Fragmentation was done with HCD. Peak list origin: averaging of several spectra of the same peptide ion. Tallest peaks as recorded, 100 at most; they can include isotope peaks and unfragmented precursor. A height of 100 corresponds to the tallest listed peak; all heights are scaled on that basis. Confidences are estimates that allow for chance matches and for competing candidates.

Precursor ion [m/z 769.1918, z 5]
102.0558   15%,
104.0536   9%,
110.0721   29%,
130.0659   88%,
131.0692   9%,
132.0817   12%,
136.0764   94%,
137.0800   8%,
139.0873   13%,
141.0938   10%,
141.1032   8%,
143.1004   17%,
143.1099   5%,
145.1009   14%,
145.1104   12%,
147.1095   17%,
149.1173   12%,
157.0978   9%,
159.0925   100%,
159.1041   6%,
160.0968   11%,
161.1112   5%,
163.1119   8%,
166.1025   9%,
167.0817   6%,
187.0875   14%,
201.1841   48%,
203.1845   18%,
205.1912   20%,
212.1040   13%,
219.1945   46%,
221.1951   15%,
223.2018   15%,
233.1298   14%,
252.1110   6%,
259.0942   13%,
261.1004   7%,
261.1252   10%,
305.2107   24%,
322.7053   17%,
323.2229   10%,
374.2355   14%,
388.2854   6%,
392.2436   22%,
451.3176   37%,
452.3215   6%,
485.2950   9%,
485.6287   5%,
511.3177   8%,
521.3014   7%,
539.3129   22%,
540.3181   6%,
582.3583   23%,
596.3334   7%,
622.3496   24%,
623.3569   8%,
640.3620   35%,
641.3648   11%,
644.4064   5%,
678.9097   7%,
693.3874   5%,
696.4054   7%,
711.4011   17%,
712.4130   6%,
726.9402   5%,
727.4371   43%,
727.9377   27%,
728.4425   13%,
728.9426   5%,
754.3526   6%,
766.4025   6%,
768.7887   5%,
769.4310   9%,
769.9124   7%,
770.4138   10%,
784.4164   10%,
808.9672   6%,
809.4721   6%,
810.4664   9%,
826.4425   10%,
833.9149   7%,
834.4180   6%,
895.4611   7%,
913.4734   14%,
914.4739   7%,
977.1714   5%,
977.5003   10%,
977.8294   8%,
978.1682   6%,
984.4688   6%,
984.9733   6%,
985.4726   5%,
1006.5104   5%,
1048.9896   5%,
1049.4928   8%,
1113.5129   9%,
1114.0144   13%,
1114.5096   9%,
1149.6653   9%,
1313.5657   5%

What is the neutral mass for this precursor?
3840.923 Da, where the mass equals 5 times (m/z − 1.00728).

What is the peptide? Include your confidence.
[iTRAQ8plex]-SFTWSPYLNHEWDEEYPNK[iTRAQ8plex]VEMK[iTRAQ8plex]
Probability: 99%

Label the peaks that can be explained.
m/z 102.0558: Imm-E
m/z 104.0536: Imm-M
m/z 110.0721: Imm-H
m/z 136.0764: Imm-Y
m/z 137.0800: Imm-Y M+1
m/z 159.0925: Imm-W
m/z 160.0968: Imm-W M+1
m/z 212.1040: int. PN
m/z 233.1298: int. PY-CO
m/z 252.1110: int. NH
m/z 259.0942: int. EE
m/z 261.1252: int. PY
m/z 305.2107: intact tag
m/z 392.2436: b1
m/z 451.3176: y1
m/z 452.3215: y1 M+1
m/z 485.2950: y7+++
m/z 485.6287: y7+++ M+1
m/z 511.3177: a2
m/z 521.3014: b2-H2O
m/z 539.3129: b2
m/z 540.3181: b2 M+1
m/z 582.3583: y2
m/z 622.3496: b3-H2O
m/z 623.3569: b3-H2O M+1
m/z 640.3620: b3
m/z 641.3648: b3 M+1
m/z 644.4064: int. PNK[iTRAQ8plex]
m/z 678.9097: y6++
m/z 693.3874: y3-H2O
m/z 711.4011: y3
m/z 712.4130: y3 M+1
m/z 727.4371: y7++
m/z 727.9377: y7++ M+1
m/z 728.4425: y7++ M+2
m/z 728.9426: y7++ M+3
m/z 754.3526: int. PYLNHE
m/z 808.9672: y8++
m/z 809.4721: y8++ M+1
m/z 810.4664: y4
m/z 826.4425: b4
m/z 833.9149: b11++
m/z 834.4180: b11++ M+1
m/z 895.4611: b5-H2O
m/z 913.4734: b5
m/z 914.4739: b5 M+1
m/z 977.1714: y18+++
m/z 977.5003: y18+++ M+1
m/z 977.8294: y18+++ M+2
m/z 978.1682: y18+++ M+3
m/z 984.4688: b13++
m/z 984.9733: b13++ M+1
m/z 985.4726: b13++ M+2
m/z 1048.9896: b14++
m/z 1049.4928: b14++ M+1
m/z 1113.5129: b15++
m/z 1114.0144: b15++ M+1
m/z 1114.5096: b15++ M+2

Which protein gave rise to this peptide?
2-oxoglutarate dehydrogenase E1 component (sucA, P0AFG3), residues 530 to 552.

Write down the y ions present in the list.
y1, y2, y3, y4, y6, y7, y8 and y18.